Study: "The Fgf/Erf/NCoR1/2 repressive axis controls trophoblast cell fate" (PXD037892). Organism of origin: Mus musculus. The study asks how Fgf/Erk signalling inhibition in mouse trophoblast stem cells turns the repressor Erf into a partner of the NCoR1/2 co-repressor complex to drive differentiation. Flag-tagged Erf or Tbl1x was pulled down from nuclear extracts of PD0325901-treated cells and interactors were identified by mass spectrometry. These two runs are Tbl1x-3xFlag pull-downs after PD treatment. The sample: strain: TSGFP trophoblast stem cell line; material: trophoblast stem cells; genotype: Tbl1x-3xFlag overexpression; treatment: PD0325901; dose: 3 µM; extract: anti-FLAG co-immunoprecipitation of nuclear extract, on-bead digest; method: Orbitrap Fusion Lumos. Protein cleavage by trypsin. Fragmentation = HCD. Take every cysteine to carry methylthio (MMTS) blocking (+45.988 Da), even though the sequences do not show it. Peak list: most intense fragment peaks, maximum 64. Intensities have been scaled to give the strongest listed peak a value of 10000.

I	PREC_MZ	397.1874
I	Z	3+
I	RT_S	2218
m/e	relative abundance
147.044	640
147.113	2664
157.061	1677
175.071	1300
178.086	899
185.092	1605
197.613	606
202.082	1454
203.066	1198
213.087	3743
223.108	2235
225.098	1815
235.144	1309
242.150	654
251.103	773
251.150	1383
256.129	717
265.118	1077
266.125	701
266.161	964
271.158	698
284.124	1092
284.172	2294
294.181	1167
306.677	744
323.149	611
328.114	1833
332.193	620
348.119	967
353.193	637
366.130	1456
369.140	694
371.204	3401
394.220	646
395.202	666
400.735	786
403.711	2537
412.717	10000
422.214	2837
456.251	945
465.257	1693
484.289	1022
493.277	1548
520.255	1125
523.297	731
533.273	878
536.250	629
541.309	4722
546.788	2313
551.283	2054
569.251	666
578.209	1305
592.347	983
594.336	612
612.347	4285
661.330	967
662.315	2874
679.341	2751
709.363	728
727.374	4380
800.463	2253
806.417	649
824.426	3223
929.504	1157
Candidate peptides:
1) YSDPDAGLSHK	0.99
Formula: C51H76N14O19
Error: -0.6 ppm
Backbone bonds with an ion: 9 of 10
From protein: Probable helicase senataxin (Setx, A2AKX3)
Position in protein: 2594-2604
Protein's organism: Mus musculus
Measured neutral mass: 1188.540 Da
Ions assigned: {"y1": 147.113, "internal-SD-CO": 175.071, "internal-DP-CO": 185.092, "internal-SD": 203.066, "internal-DP": 213.087, "a2": 223.108, "internal-SH": 225.098, "internal-AGL": 242.150, "b2": 251.103, "y2-H2O": 266.161, "y5++": 271.158, "internal-PDA": 284.124, "y2": 284.172, "y6++": 306.677, "internal-DPD": 328.114, "b3-H2O": 348.119, "y3-H2O": 353.193, "b3": 366.130, "y3": 371.204, "internal-GLSH": 395.202, "y8-H2O++": 403.711, "y8++": 412.717, "y4": 484.289, "y5-H2O": 523.297, "y5": 541.309, "b5": 578.209, "y6-H2O": 594.336, "y6": 612.347, "y7-H2O": 709.363, "y7": 727.374, "y8-H2O": 806.417, "y8": 824.426}